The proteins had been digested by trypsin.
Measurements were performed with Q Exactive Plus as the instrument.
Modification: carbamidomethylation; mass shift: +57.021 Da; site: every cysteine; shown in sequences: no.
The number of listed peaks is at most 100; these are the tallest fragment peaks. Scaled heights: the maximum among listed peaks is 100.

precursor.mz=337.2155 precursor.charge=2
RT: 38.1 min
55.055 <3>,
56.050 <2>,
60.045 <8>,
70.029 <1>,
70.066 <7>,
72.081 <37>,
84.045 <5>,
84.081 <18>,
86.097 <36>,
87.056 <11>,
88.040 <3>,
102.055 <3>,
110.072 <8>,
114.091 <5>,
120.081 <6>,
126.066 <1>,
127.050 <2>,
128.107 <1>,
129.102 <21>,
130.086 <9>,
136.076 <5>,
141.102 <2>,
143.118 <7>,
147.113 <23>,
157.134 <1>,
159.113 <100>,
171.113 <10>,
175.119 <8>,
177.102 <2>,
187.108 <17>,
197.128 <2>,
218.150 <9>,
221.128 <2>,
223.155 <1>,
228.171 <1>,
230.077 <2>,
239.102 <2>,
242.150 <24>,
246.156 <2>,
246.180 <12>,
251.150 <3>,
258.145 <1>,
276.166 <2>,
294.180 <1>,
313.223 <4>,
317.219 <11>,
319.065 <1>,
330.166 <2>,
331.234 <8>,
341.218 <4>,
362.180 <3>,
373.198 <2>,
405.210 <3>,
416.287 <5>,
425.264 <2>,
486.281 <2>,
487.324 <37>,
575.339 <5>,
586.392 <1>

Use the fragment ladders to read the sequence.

The precursor is at m/z 337.2155, its charge is 2+, and its neutral mass is 672.416 Da.

y series read C-terminus first; origin at water plus a proton (19.018):
y1 147.113: +128.095 = K
y2 246.180: +99.067 = V
y3 317.219: +71.039 = A
y4 416.287: +99.068 = V
y5 487.324: +71.037 = A
y6 586.392: +99.068 = V
Step from the final y ion to the whole peptide (MH+): 87.03 = S

For the b series, read from the N-terminus and start from a proton (1.007):
b2 187.108: +186.101 = a gap, perhaps S + V
b3 258.145: +71.037 = A

Matched to SVAVAVK, 672.417 Da calc.

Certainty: 99%
What each peak is:
60.045: a1
72.081: Imm-V
84.081: Imm-K-NH3
129.102: y1-H2O
130.086: y1-NH3
143.118: int VA-CO
147.113: y1
159.113: a2
171.113: int VA
187.108: b2
228.171: y2-H2O
242.150: int AVA
246.180: y2
258.145: b3
317.219: y3
341.218: int VAVA
416.287: y4
487.324: y5
586.392: y6